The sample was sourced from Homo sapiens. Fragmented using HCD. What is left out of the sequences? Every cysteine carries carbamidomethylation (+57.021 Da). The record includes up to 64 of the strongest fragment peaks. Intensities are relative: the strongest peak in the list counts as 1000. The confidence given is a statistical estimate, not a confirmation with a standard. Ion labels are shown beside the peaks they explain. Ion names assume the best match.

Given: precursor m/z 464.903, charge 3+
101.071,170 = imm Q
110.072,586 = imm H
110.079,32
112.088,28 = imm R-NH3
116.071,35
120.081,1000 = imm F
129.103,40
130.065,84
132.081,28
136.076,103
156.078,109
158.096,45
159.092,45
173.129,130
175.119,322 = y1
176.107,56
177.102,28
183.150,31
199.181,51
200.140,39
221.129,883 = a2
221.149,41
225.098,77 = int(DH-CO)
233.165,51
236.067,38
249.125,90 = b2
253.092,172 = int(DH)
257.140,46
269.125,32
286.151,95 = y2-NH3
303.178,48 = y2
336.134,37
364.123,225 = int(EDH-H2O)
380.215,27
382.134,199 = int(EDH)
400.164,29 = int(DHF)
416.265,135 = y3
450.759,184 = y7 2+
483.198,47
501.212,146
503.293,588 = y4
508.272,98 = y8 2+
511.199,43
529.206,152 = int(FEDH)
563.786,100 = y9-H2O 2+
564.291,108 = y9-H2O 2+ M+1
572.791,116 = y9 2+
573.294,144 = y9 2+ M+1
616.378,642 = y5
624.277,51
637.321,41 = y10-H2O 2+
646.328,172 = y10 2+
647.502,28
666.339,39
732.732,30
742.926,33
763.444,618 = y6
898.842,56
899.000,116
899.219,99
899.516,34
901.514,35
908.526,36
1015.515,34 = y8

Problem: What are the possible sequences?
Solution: {"TFEDHFLSLQR": "99%"}

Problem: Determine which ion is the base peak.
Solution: m/z: 120.081 | Ion: imm F | Description: the immonium ion of phenylalanine

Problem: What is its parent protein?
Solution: Epidermal growth factor receptor (EGFR, P00533), residues 43 to 53.

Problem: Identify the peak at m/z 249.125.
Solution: Peak m/z 249.125 -> b2: the first 2 residues (TF), charge 1+.